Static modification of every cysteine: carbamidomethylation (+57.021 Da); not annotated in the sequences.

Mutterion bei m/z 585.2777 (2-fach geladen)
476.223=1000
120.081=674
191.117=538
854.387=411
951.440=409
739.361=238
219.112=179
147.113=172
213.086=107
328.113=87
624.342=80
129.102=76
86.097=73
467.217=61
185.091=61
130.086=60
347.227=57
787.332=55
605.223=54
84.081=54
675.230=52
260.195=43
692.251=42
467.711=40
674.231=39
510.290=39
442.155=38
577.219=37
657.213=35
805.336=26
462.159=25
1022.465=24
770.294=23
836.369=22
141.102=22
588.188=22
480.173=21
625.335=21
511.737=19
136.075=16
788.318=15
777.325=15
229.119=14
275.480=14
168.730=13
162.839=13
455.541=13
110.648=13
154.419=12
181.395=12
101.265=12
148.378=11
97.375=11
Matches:
#1 FAPDDNYSIK - 99%
Elemental formula: C53H76N12O18
Theoretical neutral mass: 1168.5401 Da
Error: +0.7 ppm
Bonds covered: 8 of 9
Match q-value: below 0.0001
Taxon: Bacillus atrophaeus
Precursor neutral mass: 1168.541 Da
Ion assignments: y8++ at 476.22 | F immonium at 120.08 | a2+ at 191.12 | y7+ at 854.39 | y8+ at 951.44 | y6+ at 739.36 | b2+ at 219.11 | y1+ at 147.11 | internal PD at 213.09 | internal PDD at 328.11 | y1-H2O+ at 129.10 | L/I immonium at 86.10 | y8-H2O++ at 467.22 | internal PD-CO at 185.09 | y1-NH3+ at 130.09 | y3+ at 347.23 | internal PDDNY at 605.22 | K-NH3 immonium at 84.08 | y2+ at 260.20 | internal PDDNYS at 692.25 | y8-NH3++ at 467.71 | y4+ at 510.29 | internal PDDN at 442.16 | y9+ at 1022.47 | y7-H2O+ at 836.37 | internal DNYS at 480.17 | y9++ at 511.74 | Y immonium at 136.08

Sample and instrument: Biological source: Bacillus atrophaeus ATCC 9372. The sample: strain: ATCC 9372; material: spores; extract: SDS-PAGE single band, trypsin digest. The protease here was trypsin. Note that the instrument was Q Exactive HF.